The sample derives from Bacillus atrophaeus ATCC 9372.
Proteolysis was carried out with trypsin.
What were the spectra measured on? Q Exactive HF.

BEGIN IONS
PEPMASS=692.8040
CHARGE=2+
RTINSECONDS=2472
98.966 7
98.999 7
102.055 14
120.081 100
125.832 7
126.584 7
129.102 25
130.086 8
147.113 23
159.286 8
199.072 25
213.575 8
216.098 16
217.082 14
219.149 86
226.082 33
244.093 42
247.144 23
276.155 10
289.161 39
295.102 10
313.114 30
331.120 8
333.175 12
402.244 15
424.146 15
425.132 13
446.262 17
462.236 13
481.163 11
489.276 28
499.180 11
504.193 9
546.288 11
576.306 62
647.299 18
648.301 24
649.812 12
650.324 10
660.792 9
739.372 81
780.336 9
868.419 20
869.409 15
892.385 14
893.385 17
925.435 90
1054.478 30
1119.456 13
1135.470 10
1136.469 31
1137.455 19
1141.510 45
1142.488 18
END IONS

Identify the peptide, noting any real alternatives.
ENSEGEYSSIGGR - 99%

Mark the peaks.
102.055 a1
199.072 int SE-H2O
216.098 a2
217.082 int SE
226.082 b2-H2O
244.093 b2
289.161 y3
313.114 b3-H2O
331.120 b3
402.244 y4
489.276 y5
499.180 b5-H2O
576.306 y6
739.372 y7
868.419 y8
925.435 y9
1054.478 y10
1141.510 y11

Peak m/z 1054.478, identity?
The peak at m/z 1054.478 comes from y10, that is, the last 10 residues (EGEYSSIGGR), charge 1+.

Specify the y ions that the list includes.
y3, y4, y5, y6, y7, y8, y9, y10 and y11.

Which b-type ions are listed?
b2 and b3.